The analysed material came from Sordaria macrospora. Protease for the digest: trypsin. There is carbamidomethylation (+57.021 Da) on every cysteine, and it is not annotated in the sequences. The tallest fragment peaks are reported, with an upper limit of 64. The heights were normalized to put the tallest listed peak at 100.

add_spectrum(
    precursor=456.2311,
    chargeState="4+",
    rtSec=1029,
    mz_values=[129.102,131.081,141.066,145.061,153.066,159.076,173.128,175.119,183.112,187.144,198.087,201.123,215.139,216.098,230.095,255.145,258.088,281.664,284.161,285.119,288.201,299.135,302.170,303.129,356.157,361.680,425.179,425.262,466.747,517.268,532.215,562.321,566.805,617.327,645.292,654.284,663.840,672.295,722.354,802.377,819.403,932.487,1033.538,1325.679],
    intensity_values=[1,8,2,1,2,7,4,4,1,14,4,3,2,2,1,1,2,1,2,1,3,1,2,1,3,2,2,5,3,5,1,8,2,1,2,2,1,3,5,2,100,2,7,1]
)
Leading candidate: GTGSASQTVTIPCHHIR (prob. 0.99)
PTMs: only the fixed ones; Monoisotopic mass: 1820.8952 Da; Intensity explained: 94%; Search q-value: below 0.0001; Source protein: Translation elongation factor IF5A C-terminal domain-containing protein (SMACR_01601, A0A8S8ZZ67); Residues: 25-41; Organism: Sordaria macrospora; Neutral mass: 1820.895 Da; Cleavage: one end was not made by the enzyme
Fragment annotation:
131.08,a2
141.07,b2-H2O
145.06,internal-GS
159.08,b2
173.13,internal-TV-CO
175.12,y1
183.11,internal-TV-H2O
187.14,internal-TI-CO
198.09,b3-H2O
201.12,internal-TV
215.14,internal-TI
216.10,b3
230.10,internal-PC-CO
258.09,internal-PC
281.66,y4++
284.16,internal-TVT-H2O
285.12,b4-H2O
288.20,y2
302.17,internal-TVT
303.13,b4
356.16,b5-H2O
361.68,y5++
425.26,y3
466.75,y7++
517.27,y8++
562.32,y4
566.81,y9++
617.33,y10++
645.29,internal-PCHHI
672.30,b8-H2O
722.35,y5
802.38,y6-NH3
819.40,y6
932.49,y7
1033.54,y8